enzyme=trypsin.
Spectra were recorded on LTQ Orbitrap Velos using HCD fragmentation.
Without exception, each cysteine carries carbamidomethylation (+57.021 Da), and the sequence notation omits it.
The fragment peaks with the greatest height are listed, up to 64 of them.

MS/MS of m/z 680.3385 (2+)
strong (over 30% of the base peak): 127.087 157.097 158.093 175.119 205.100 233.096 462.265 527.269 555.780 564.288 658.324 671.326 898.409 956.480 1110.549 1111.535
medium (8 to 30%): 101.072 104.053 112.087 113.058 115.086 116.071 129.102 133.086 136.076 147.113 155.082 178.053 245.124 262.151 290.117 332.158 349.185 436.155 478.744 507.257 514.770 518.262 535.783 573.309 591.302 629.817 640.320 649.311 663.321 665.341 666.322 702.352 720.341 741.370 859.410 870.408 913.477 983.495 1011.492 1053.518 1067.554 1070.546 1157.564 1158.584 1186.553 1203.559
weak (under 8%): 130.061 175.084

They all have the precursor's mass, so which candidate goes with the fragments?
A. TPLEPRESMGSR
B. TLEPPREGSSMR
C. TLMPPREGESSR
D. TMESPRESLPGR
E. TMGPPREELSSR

E
How many b and y ions match? 3 for A, 2 for B, 5 for C, 4 for D and 15 for E.

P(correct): 0.99
Peak annotations: 175.119 [y1] | 262.151 [y2] | 349.185 [y3] | 462.265 [y4] | 591.302 [y5] | 720.341 [y6] | 1070.546 [y9] | 535.783 [y9^2] | 564.288 [y10^2] | 629.817 [y11^2] | 233.096 [b2] | 290.117 [b3] | 640.320 [b6] | 898.409 [b8] | 1011.492 [b9] | 158.093 [y1-NH3] | 245.124 [y2-NH3] | 332.158 [y3-NH3] | 573.309 [y5-H2O] | 702.352 [y6-H2O] | 859.410 [y7-NH3] | 956.480 [y8-NH3] | 478.744 [y8-NH3^2] | 1053.518 [y9-NH3] | 527.269 [y9-NH3^2] | 1110.549 [y10-NH3] | 555.780 [y10-NH3^2] | 205.100 [a2] | 870.408 [a8] | 983.495 [a9] | 671.326 [precursor-H2O^2] | 127.087 [int(GP-CO)] | 155.082 [int(GP)] | 104.053 [immonium M] | 112.087 [immonium R-NH3]